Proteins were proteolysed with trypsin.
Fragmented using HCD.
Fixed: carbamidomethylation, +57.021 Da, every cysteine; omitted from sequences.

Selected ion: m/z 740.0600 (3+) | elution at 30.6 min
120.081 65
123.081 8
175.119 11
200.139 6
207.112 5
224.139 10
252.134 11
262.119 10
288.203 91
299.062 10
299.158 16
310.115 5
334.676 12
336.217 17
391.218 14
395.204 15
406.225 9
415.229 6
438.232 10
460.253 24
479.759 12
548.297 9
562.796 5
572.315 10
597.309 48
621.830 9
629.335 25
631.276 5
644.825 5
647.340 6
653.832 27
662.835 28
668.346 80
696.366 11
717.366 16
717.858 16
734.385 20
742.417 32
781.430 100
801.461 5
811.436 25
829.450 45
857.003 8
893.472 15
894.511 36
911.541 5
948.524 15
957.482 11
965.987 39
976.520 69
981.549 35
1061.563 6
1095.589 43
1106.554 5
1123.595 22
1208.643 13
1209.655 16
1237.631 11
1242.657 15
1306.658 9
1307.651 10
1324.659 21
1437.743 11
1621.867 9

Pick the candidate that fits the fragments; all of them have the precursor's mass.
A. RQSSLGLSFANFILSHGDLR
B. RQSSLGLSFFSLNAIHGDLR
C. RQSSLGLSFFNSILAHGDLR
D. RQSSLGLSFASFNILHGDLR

C

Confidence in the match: high
Peak identities: 120.08 (imm(F)); 175.12 (y1); 262.12 (internal FN); 288.20 (y2); 299.16 (y5^2); 310.12 (internal HGD); 334.68 (y6^2); 391.22 (y7^2); 406.23 (b8-18^2); 415.23 (b8^2); 460.25 (y4); 479.76 (b9-18^2); 548.30 (y10^2); 572.32 (b5); 597.31 (y5); 621.83 (y11^2); 629.34 (b6); 653.83 (b12-18^2); 662.84 (b12^2); 668.35 (y6); 734.39 (precursor-17^3); 742.42 (b7); 781.43 (y7); 801.46 (a8); 811.44 (b15^2); 829.45 (b8); 894.51 (y8); 948.52 (a9); 957.48 (b18-17^2); 965.99 (b18^2); 976.52 (b9); 981.55 (y9); 1095.59 (y10); 1106.55 (b10-17); 1123.60 (b10); 1237.63 (b11); 1242.66 (y11); 1306.66 (b12-18); 1307.65 (b12-18 M+1); 1324.66 (b12); 1437.74 (b13); 1621.87 (b15)